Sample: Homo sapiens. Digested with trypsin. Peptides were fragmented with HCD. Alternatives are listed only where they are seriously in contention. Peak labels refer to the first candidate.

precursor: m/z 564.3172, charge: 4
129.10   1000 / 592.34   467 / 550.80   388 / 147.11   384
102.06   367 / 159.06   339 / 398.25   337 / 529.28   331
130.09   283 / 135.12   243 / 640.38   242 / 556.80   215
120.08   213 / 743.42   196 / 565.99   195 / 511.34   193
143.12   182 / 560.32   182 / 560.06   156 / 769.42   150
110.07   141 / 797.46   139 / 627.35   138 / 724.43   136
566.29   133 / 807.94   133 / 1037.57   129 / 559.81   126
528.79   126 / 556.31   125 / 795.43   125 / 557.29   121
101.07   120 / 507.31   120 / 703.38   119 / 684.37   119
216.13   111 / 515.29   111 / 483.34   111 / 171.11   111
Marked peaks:
ion	m/z
y1 +K	147.11
y10^2	592.34
y13^2 +SSK	743.42
y14^2 +E	807.94
b3 +RLQ	398.25
b4 +I	511.34
b5 +E	640.38
b6 +E	769.42
b16^3	627.35
b18^3 +LD	703.38
y1-18	129.10
y1-17	130.09
a4	483.34
precursor-18^4	559.81
precursor-17^4	560.06
immonium Q	101.07
immonium E	102.06
precursor-17^4 isotope	560.32
Top hit: RLQIEESSKPVRLSQQLDK, high, 90%
PTMs: none | Chemical formula: C96H168N30O32 | Matched intensity: 55% | Backbone bonds with an ion: 7 of 18 | Source protein: General transcription factor IIF subunit 2 (GTF2F2, P13984) | Order not shown by the fragments: R1-Q3, S7-K9, P10-Q16, L17-D18